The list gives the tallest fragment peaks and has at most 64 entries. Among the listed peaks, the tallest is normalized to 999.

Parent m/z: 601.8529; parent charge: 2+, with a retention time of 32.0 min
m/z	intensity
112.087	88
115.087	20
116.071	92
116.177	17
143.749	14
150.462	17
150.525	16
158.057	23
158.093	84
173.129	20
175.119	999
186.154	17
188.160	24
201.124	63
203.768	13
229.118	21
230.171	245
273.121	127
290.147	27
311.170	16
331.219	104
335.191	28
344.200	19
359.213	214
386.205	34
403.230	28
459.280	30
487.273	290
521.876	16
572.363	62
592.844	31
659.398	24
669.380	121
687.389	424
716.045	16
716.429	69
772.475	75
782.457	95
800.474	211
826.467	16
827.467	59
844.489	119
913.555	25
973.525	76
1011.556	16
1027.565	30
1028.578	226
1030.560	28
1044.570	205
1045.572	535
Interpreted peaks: 175.119 (y1 +R) | 290.147 (y2 +D) | 403.230 (y3 +L) | 716.429 (y6 +LSL) | 844.489 (y7 +Q) | 359.213 (b1 +[+229.1629]-E) | 487.273 (b2 +Q) | 687.389 (b4 +LS) | 800.474 (b5 +L) | 913.555 (b6 +L) | 1028.578 (b7 +D) | 158.093 (y1-NH3) | 273.121 (y2-NH3) | 386.205 (y3-NH3) | 827.467 (y7-NH3) | 669.380 (b4-H2O) | 782.457 (b5-H2O) | 1011.556 (b7-NH3) | 331.219 (a1) | 459.280 (a2) | 572.363 (a3) | 772.475 (a5) | 592.844 (precursor-H2O 2+) | 173.129 (int(LS-CO)) | 201.124 (int(LS)) | 229.118 (int(LD)) | 112.087 (imm R-NH3) | 230.171 (cleaved tag)
Suggested sequence: [+229.1629]-EQLSLLDR (confidence 99%)
Molecular formula: C49[13C]4H92N13[15N]O17
Matched intensity: 76%
Bonds covered: 6 of 7
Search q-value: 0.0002
Source protein: Alpha-1-antichymotrypsin (SERPINA3, P01011)
Position in protein: 145-152
Precursor neutral mass: 1201.691 Da

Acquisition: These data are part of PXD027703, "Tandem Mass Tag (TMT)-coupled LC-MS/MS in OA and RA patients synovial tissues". Sample source (organism): Homo sapiens. Recorded for this sample: run type: fraction series; material: synovial tissue; mixed groups: rheumatoid arthritis pools and osteoarthritis pools; extract: high pH reversed-phase peptide fraction. Enzyme used for proteolysis: trypsin. Instrument and fragmentation method: Q Exactive, HCD.